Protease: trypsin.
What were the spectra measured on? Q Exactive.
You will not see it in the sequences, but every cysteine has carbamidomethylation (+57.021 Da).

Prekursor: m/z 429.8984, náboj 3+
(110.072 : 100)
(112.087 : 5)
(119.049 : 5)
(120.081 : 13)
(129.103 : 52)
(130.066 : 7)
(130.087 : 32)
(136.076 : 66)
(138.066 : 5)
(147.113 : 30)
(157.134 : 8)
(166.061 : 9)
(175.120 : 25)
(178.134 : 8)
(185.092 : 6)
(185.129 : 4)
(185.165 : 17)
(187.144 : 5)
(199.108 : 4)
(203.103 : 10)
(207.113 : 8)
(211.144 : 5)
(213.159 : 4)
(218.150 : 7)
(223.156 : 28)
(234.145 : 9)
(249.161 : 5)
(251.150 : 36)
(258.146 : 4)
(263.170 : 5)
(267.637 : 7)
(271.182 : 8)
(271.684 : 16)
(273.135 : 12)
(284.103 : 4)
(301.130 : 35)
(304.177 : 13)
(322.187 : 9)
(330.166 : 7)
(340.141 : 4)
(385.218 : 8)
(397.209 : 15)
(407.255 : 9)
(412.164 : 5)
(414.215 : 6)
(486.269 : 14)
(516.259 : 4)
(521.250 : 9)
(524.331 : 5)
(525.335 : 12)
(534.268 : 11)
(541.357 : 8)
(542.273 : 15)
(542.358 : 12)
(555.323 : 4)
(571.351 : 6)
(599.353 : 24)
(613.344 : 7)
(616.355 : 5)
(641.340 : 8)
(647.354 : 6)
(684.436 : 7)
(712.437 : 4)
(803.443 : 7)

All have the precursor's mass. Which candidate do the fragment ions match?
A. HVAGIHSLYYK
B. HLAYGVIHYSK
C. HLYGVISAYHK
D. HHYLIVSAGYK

B

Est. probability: 0.99
Peak labels: 110.072 -> imm(H), 129.103 -> y1-H2O, 130.087 -> y1-NH3, 136.076 -> imm(Y), 147.113 -> y1, 157.134 -> internal LA-CO, 185.129 -> internal LA, 185.165 -> internal VI-CO, 199.108 -> y3^2, 213.159 -> internal VI, 223.156 -> a2, 234.145 -> y2, 251.150 -> b2, 267.637 -> y4^2, 273.135 -> internal HY-CO, 301.130 -> internal HY, 304.177 -> b3-H2O, 322.187 -> b3, 397.209 -> y3, 414.215 -> internal IHY, 516.259 -> y4-H2O, 534.268 -> y4, 542.273 -> b5, 613.344 -> a6, 641.340 -> b6, 647.354 -> y5, 803.443 -> y7